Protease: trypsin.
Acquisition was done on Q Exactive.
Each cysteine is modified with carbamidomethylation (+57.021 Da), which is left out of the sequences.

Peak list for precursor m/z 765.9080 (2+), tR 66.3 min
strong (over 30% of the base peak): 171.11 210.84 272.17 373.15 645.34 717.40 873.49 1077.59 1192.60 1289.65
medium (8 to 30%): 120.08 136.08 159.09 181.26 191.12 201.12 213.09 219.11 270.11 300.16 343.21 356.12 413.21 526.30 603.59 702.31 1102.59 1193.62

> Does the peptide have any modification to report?
The answer is no.

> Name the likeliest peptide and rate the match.
IGAPDGFGVNFLAPR
Estimated confidence: 0.99
Next best: n/a

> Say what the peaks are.
120.08 = imm. F; 171.11 = b2; 213.09 = int(PD); 270.11 = int(PDG); 272.17 = y2; 343.21 = y3; 645.34 = y12++; 717.40 = y6; 873.49 = y8; 1077.59 = y10; 1192.60 = y11; 1289.65 = y12

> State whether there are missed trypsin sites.
None present.

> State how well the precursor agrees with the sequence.
The theoretical value, m/z 765.9068, yields a relative error of +1.6 ppm.

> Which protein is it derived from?
Transcriptional regulator, LysR family (BruAb1_1812, Q57B57), residues 103 to 117.